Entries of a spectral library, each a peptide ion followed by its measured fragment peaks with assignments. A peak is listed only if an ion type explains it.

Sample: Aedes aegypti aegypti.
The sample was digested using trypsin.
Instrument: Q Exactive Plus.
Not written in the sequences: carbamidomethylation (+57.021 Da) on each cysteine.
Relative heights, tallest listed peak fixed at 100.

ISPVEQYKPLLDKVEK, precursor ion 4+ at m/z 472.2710
101.071 (5) immonium Q,
129.102 (100) y1-H2O,
130.086 (10) y1-NH3,
136.076 (15) immonium Y,
147.113 (16) y1,
157.097 (13) internal SP-CO,
167.081 (4) internal SP-H2O,
169.133 (68) internal PV-CO,
173.128 (56) a2,
183.149 (15) internal PL-CO,
185.092 (11) internal SP,
197.128 (28) internal PV,
201.123 (45) b2,
211.144 (11) internal PL,
229.118 (7) internal VE,
240.097 (8) internal EQ-H2O,
244.129 (4) internal DK,
258.108 (13) internal EQ,
258.145 (10) y2-H2O,
276.155 (13) y2,
284.160 (4) internal SPV,
292.129 (4) internal QY,
292.165 (15) internal YK,
326.171 (14) internal PVE,
343.197 (6) internal DKV,
357.176 (9) internal VEQ,
375.223 (9) y3,
421.172 (5) internal EQY,
422.241 (20) y14++++,
422.492 (16) y14++++ isotope,
439.254 (7) internal PLLD,
454.228 (17) internal PVEQ,
503.318 (12) y4,
535.333 (4) y9++,
562.653 (25) y14+++,
567.350 (9) internal PLLDK,
616.865 (4) y10++,
617.287 (9) internal PVEQY,
666.419 (10) internal PLLDKV,
671.888 (7) y11-H2O++,
672.381 (12) y11-NH3++,
680.890 (5) y11++,
731.428 (22) y6,
736.410 (13) y12-H2O++,
736.910 (13) y12-H2O++ isotope,
745.414 (29) y12++,
794.951 (15) y13++,
844.507 (10) y7,
923.548 (4) y8-H2O,
941.565 (57) y8
Probability: 0.99

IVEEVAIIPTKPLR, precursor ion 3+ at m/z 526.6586
102.055 (4) immonium E,
157.133 (18) internal AI-CO,
171.113 (4) internal VA,
175.119 (11) y1,
183.149 (8) internal IP-CO,
185.129 (7) internal AI,
185.165 (67) a2,
201.123 (8) internal VE-CO,
211.144 (3) internal IP,
213.160 (21) b2,
229.118 (11) internal VE,
231.097 (5) internal EE-CO,
241.081 (5) internal EE-H2O,
259.092 (18) internal EE,
284.197 (8) internal VAI,
300.155 (7) internal EVA,
327.201 (3) internal PTK,
340.149 (12) internal VEE-H2O,
342.200 (3) b3,
356.229 (17) y6++,
358.160 (17) internal VEE,
385.254 (8) y3,
412.772 (5) y7++,
429.197 (15) internal EEVA,
504.831 (6) y9++,
513.349 (3) y4,
554.370 (4) y10++,
614.400 (7) y5,
641.353 (5) b6,
683.408 (5) y12++,
683.909 (5) y12++ isotope,
711.450 (100) y6,
824.534 (32) y7,
937.618 (17) y8,
1008.654 (18) y9,
1107.719 (4) y10
Probability: 0.99

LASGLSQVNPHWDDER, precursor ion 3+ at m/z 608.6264
101.071 (7) immonium Q,
110.072 (36) immonium H,
143.118 (11) internal GL-CO,
157.133 (83) a2,
159.076 (8) internal AS,
171.112 (8) internal GL,
175.119 (18) y1,
185.128 (60) b2,
198.087 (12) internal SQ-H2O,
216.098 (39) internal SQ,
235.119 (13) internal PH,
240.133 (8) internal SGL-H2O,
258.145 (19) internal SGL,
272.160 (7) b3,
301.186 (8) a4,
304.161 (82) y2,
311.172 (11) b4-H2O,
315.166 (9) internal SQV,
329.181 (14) b4,
345.177 (7) internal SGLS,
419.186 (14) y3,
429.175 (17) y6++,
477.707 (19) y7++,
534.214 (18) y4,
584.263 (10) y9++,
639.778 (9) y10-NH3++,
651.249 (7) internal PHWDD,
691.806 (30) y11++,
720.292 (33) y5,
820.372 (14) y14++,
855.899 (7) y15++,
857.349 (17) y6,
954.404 (100) y7,
1068.447 (45) y8,
1167.517 (25) y9,
1382.594 (7) y11
Probability: 0.99

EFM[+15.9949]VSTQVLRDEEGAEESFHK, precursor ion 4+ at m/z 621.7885
101.071 (15) immonium Q,
102.055 (29) a1,
110.072 (49) immonium H,
120.081 (32) immonium F,
129.066 (7) internal GA,
129.102 (12) y1-H2O,
130.086 (9) y1-NH3,
147.113 (14) y1,
161.092 (10) internal ST-CO,
171.076 (6) internal ST-H2O,
189.087 (9) internal ST,
219.116 (27) internal M[+15.9949]V-CO,
230.113 (7) internal TQ,
247.110 (9) internal M[+15.9949]V,
249.123 (31) a2,
266.159 (9) y2-H2O,
277.118 (6) b2,
284.171 (23) y2,
379.676 (17) y6-H2O++,
388.682 (6) y6++,
406.143 (100) b3-H2O,
424.152 (8) b3,
431.238 (7) y3,
518.272 (22) y4,
629.304 (10) y5-H2O,
647.314 (27) y5,
717.314 (6) y12++,
758.340 (11) y6-H2O,
773.857 (24) y13++,
776.355 (22) y6,
814.383 (10) y14-H2O++,
823.392 (28) y14++,
847.394 (7) y7,
878.418 (6) y15-H2O++,
878.913 (14) y15-NH3++,
887.419 (21) y15++,
904.416 (14) y8,
937.950 (12) y16++,
972.462 (6) y17-H2O++,
981.463 (25) y17++
Probability: 0.99

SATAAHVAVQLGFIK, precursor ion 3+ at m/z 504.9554
101.071 (10) immonium Q,
110.072 (29) immonium H,
120.081 (80) immonium F,
129.102 (13) y1-H2O,
130.086 (18) y1-NH3,
131.082 (100) a2,
145.097 (6) internal AT-CO,
147.113 (18) y1,
159.076 (39) b2,
173.092 (8) internal AT,
181.108 (3) internal AH-CO,
209.103 (9) internal AH,
209.140 (4) internal HV-CO,
237.135 (6) internal HV,
242.150 (8) internal QL,
260.197 (11) y2,
280.141 (8) internal AAH,
299.171 (3) internal AVQ,
308.171 (6) internal AHV,
310.661 (4) b7-H2O++,
318.181 (6) internal LGF,
346.180 (5) b8-H2O++,
379.210 (4) internal AAHV,
381.187 (15) internal TAAH,
407.268 (4) y3,
464.288 (16) y4,
521.245 (8) b6-H2O,
556.334 (11) y10++,
577.370 (15) y5,
627.370 (4) y12++,
677.895 (13) y13++,
688.407 (7) y6-NH3,
705.427 (11) y6,
709.365 (6) b8,
804.496 (11) y7,
875.532 (31) y8,
974.602 (17) y9
Probability: 0.99